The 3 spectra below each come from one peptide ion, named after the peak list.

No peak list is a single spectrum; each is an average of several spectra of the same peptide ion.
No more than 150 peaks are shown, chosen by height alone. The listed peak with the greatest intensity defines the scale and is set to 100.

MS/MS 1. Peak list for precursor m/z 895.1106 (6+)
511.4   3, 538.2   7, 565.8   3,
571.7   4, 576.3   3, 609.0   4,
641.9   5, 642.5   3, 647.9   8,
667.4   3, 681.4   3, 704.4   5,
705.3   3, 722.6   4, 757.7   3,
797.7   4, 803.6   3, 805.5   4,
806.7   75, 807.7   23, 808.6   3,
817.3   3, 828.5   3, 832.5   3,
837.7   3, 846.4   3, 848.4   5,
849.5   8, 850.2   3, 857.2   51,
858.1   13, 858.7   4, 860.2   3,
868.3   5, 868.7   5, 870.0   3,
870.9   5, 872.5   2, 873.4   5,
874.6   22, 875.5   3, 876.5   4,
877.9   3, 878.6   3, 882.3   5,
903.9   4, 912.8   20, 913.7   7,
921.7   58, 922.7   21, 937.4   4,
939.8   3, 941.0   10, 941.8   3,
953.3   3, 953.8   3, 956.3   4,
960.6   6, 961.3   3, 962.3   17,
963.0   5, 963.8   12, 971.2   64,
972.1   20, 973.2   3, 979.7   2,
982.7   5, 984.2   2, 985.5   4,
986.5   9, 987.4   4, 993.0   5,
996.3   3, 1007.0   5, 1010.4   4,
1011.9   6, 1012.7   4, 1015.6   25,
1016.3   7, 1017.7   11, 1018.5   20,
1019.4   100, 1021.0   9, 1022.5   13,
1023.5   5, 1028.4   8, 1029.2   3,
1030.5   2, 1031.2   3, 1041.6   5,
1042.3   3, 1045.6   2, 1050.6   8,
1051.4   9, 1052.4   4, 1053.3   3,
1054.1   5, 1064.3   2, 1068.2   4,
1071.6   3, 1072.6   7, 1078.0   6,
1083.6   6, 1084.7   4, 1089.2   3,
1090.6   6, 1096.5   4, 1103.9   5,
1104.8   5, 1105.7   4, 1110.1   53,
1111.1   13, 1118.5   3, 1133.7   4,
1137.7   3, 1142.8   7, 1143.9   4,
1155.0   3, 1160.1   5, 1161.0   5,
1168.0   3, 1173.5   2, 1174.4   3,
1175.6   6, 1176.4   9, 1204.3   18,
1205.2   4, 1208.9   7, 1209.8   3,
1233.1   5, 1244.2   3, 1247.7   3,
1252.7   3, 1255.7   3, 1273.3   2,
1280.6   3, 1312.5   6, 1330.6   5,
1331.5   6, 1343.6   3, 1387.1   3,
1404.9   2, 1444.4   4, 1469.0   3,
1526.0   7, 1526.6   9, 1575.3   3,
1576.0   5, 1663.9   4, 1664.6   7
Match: LYYNLDDIAYVGKPLIDIETEALKDSEEDVVETPAVAHDEHTHQEIK (strong, 90%)
Modified residues: none; Share of listed intensity explained: 32%; Residues the ladder does not order: L1-L5, D6-I8, A9-V11, G12-T20, E21-D29, P34-K47
Annotation: 667.4 = b_5, 806.7 = y_14^2+, 857.2 = y_15^2+, 874.6 = y_7-H2O, 921.7 = y_16^2+, 971.2 = y_17^2+, 1010.4 = b_8, 1019.4 = y_27^3+, 1021.0 = y_18^2+, 1343.6 = b_11

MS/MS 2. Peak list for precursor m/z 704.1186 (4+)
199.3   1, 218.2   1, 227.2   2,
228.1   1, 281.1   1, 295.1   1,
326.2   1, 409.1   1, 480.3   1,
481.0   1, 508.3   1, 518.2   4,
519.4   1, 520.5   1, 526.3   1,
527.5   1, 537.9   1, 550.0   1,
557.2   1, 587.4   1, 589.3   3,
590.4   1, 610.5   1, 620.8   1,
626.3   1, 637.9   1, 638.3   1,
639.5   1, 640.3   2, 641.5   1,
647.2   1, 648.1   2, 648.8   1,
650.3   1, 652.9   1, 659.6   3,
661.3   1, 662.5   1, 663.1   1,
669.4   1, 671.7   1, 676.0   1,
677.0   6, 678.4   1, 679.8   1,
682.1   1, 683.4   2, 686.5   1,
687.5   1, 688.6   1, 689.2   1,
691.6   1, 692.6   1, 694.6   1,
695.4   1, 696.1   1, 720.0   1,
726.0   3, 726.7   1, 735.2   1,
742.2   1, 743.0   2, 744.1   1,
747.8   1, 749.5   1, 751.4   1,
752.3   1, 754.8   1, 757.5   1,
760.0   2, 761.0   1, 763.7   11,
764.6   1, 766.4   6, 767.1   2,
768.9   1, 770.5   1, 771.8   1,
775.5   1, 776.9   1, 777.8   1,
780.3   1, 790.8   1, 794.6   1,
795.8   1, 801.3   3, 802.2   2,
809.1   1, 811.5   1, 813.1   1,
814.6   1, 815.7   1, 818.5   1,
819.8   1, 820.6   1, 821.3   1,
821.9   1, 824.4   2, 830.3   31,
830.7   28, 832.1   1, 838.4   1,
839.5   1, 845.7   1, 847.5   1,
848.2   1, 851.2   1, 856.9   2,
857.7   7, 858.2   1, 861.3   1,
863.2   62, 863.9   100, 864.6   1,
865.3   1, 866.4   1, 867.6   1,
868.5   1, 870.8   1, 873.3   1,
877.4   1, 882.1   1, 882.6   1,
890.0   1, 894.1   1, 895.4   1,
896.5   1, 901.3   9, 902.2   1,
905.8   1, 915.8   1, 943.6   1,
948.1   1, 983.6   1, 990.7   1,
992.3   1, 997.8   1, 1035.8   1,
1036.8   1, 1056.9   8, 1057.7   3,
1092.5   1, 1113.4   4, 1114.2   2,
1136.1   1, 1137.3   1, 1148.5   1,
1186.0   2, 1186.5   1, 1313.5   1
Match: ILVSLLQAGRDEEDTVDKELAGQDAK (very strong, 99%)
Modified residues: none; Share of listed intensity explained: 35%; Residues the ladder does not order: Q7-A8, G9-E19, G22-K26
Annotation: 518.2 = y_5, 589.3 = y_6, 590.4 = y_6 M+1, 659.6 = y_18^3+, 726.0 = y_20^3+, 763.7 = y_21^3+, 801.3 = y_22^3+, 830.3 = y_23^3+, 863.2 = y_24^3+, 1056.9 = b_19^2+, 1113.4 = b_20^2+

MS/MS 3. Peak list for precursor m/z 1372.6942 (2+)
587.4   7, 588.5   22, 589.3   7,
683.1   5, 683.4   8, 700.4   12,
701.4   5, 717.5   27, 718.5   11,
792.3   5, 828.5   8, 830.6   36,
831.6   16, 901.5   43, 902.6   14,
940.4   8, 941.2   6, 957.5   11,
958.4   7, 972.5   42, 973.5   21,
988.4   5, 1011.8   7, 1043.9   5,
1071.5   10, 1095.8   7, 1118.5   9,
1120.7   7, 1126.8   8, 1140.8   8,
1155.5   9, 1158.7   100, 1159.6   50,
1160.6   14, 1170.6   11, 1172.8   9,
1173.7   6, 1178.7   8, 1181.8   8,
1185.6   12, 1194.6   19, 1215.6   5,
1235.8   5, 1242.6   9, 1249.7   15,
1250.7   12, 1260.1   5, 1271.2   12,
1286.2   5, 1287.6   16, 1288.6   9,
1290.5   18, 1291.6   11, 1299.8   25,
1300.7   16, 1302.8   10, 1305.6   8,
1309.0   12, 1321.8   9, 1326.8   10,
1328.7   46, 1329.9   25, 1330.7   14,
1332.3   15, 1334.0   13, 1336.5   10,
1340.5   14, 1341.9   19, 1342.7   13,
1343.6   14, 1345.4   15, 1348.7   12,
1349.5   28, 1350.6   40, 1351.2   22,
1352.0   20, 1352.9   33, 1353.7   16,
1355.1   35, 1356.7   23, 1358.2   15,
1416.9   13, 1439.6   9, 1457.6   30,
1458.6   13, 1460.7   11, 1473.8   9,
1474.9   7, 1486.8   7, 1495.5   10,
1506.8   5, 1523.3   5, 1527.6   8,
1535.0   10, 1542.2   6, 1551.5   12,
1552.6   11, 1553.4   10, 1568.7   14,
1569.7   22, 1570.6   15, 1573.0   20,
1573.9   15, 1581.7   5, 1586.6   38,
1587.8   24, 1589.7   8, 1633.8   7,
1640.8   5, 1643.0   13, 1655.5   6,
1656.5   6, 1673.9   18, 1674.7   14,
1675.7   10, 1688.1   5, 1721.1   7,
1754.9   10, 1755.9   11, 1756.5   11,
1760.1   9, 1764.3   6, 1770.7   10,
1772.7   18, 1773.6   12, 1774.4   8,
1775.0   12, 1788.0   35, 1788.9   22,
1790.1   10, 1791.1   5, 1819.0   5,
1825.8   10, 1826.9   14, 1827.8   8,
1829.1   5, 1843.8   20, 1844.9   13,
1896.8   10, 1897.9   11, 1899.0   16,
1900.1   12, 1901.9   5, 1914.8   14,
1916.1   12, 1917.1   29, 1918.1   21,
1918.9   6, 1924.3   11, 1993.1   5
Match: MNLDLLQENTDEGIWAALETVQLK (very strong, 99%)
Modified residues: none; Share of listed intensity explained: 48%; Protein match: ATP-binding cassette sub-family C member 6 (Abcc6, O88269); Residues the ladder does not order: M1-L5, T20-K24
Annotation: 587.4 = b_5, 588.5 = y_5, 683.4 = b_6-NH3, 700.4 = b_6, 701.4 = b_6 M+1, 717.5 = y_6, 718.5 = y_6 M+1, 828.5 = b_7, 830.6 = y_7, 831.6 = y_7 M+1, 901.5 = y_8, 902.6 = y_8 M+1, 940.4 = b_8-NH3, 957.5 = b_8, 958.4 = b_8 M+1, 972.5 = y_9, 973.5 = y_9 M+1, 1071.5 = b_9, 1140.8 = y_10-H2O, 1155.5 = b_10-NH3, 1158.7 = y_10, 1159.6 = y_10 M+1, 1172.8 = b_10, 1173.7 = b_10 M+1, 1287.6 = b_11, 1288.6 = b_11 M+1, 1328.7 = y_12, 1457.6 = y_13, 1458.6 = y_13 M+1, 1473.8 = b_13, 1474.9 = b_13 M+1, 1568.7 = b_14-H2O, 1569.7 = b_14-NH3, 1570.6 = b_14-NH3 M+1, 1573.0 = y_14, 1573.9 = y_14 M+1, 1586.6 = b_14, 1673.9 = y_15, 1754.9 = b_15-H2O, 1755.9 = b_15-H2O M+1, 1772.7 = b_15, 1773.6 = b_15 M+1, 1788.0 = y_16, 1788.9 = y_16 M+1, 1825.8 = b_16-H2O, 1826.9 = b_16-NH3, 1827.8 = b_16-NH3 M+1, 1843.8 = b_16, 1844.9 = b_16 M+1, 1899.0 = y_17-H2O, 1900.1 = y_17-H2O M+1, 1914.8 = b_17, 1917.1 = y_17, 1918.1 = y_17 M+1

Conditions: Origin (species): Rattus norvegicus. The data were collected using CID fragmentation. Fragment m/z values are accurate only to about 0.5.